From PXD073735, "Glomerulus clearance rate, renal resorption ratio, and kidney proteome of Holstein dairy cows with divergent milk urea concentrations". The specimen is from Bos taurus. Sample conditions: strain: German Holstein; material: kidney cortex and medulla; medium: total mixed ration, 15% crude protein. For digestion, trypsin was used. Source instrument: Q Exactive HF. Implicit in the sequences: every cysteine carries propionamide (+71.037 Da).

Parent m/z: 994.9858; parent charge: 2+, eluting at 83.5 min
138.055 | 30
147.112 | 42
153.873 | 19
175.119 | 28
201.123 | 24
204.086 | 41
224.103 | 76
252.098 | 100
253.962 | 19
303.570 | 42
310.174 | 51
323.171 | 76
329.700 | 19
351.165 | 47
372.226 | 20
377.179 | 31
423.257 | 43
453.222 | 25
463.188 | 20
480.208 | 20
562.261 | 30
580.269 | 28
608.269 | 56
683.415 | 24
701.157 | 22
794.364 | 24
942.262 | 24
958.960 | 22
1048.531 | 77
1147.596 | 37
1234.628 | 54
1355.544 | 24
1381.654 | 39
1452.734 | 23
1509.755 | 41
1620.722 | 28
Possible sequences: {"N(-nh3)GPVEGAFSVYSDFLLYK": "70%"}
Precursor neutral mass: 1987.957 Da
Fragment ions: 147.11 [y1 +K]; 310.17 [y2 +Y]; 423.26 [y3 +L]; 683.42 [y5 +FL]; 1048.53 [y8 +YSD]; 1147.60 [y9 +V]; 1234.63 [y10 +S]; 1452.73 [y12 +AF]; 1509.76 [y13 +G]; 252.10 [b3 +N(-nh3)GP]; 351.17 [b4 +V]; 480.21 [b5 +E]; 608.27 [b7 +GA]; 224.10 [a3]; 323.17 [a4]; 580.27 [a7]